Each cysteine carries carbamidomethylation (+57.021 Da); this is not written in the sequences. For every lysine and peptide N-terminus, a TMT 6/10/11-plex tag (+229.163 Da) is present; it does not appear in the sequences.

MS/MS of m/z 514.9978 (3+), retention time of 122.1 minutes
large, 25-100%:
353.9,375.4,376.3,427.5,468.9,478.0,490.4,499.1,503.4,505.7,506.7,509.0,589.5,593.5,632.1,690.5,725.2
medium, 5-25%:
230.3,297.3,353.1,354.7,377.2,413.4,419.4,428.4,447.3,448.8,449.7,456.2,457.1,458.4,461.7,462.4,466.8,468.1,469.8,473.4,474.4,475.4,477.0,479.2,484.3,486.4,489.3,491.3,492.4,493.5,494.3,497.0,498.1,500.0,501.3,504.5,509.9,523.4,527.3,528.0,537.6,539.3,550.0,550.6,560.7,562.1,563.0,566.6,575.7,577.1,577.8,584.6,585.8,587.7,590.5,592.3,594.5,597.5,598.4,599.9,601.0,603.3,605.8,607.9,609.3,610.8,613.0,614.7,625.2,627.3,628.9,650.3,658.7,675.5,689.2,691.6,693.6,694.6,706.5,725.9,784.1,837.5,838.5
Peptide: LLHIFTVNK (confident)
Molecular formula: C68[13C]8H125N15[15N]2O16; Precursor mass error: +1.1 ppm; Cleavages seen: 6 of 8; Protein's organism: Homo sapiens; Residues whose order the peaks leave open: L1-H3
Matched peaks:
ion	m/z
b3²⁺	297.3
b4²⁺	353.9
y1	376.3
y1 M+1	377.2
y5²⁺	419.4
b5²⁺	427.5
b6-H2O²⁺	468.9
b6²⁺	478.0
y2	490.4
y2 M+1	491.3
parent-H2O³⁺	509.0
b8²⁺	584.6
y3	589.5
y3 M+1	590.5
b3	593.5
b3 M+1	594.5
y4	690.5
y4 M+1	691.6
b4	706.5
y5	837.5
y5 M+1	838.5

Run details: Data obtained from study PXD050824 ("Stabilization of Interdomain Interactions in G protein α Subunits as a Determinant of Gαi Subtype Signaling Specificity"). The biological material was derived from Homo sapiens. Digestion enzyme: trypsin. Fragmentation was carried out by CID, with Orbitrap Fusion as the instrument. Expect fragment mass errors of up to 0.5 m/z.